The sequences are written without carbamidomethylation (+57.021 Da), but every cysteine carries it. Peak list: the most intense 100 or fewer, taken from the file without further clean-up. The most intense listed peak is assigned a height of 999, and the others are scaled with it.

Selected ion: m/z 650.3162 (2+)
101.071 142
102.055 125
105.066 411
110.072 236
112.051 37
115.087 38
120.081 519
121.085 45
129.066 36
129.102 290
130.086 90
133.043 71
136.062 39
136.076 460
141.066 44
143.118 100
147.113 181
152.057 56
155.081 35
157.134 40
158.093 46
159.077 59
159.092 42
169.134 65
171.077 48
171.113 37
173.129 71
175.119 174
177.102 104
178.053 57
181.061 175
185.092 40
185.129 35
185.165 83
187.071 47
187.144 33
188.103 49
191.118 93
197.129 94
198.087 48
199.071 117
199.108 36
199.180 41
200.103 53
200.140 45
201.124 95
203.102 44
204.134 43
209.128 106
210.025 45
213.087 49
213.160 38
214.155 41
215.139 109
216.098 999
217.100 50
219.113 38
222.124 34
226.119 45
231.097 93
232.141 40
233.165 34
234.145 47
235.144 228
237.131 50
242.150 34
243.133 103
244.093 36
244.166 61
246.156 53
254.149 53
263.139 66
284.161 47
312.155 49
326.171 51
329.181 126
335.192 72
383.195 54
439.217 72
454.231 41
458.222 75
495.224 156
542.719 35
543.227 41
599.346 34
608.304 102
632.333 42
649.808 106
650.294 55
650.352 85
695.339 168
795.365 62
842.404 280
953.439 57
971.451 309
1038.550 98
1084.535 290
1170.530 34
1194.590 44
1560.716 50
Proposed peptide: SQIEFSLCTSK (prob. 99%)
Modified residues: only the fixed ones | Molecular formula: C55H90N14O20S | Calculated mass: 1298.6177 Da | Precursor mass error: +0.1 ppm | Intensity explained: 45% | Cleavages seen: 9 of 10 | From protein: Endoplasmic reticulum aminopeptidase 1 (Erap1, Q9EQH2) | Protein positions: 788-798 | Residues whose order the peaks leave open: S1-Q2
What each peak is:
Imm-Q 101.07
Imm-E 102.06
Imm-F 120.08
Imm-F M+1 121.09
y1-H2O 129.10
y1-NH3 130.09
Imm-C(cam) 133.04
y1 147.11
a2 188.10
b2-H2O 198.09
b2-NH3 199.07
b2 216.10
b2 M+1 217.10
y2 234.15
b3-NH3 312.16
b3 329.18
y3 335.19
b4 458.22
y4 495.22
y5 608.30
y6 695.34
y7 842.40
y8-H2O 953.44
y8 971.45
y9 1084.54
y10-H2O 1194.59

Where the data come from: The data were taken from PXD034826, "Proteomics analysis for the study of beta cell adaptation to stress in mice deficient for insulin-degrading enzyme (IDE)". Organism of origin: Mus musculus. Experimental condition: strain: NOD; material: pancreatic islets. Proteolytic enzyme: trypsin. Tandem mass spectra were obtained on timsTOF. Charge deconvolution was applied to those fragments whose charge was readable.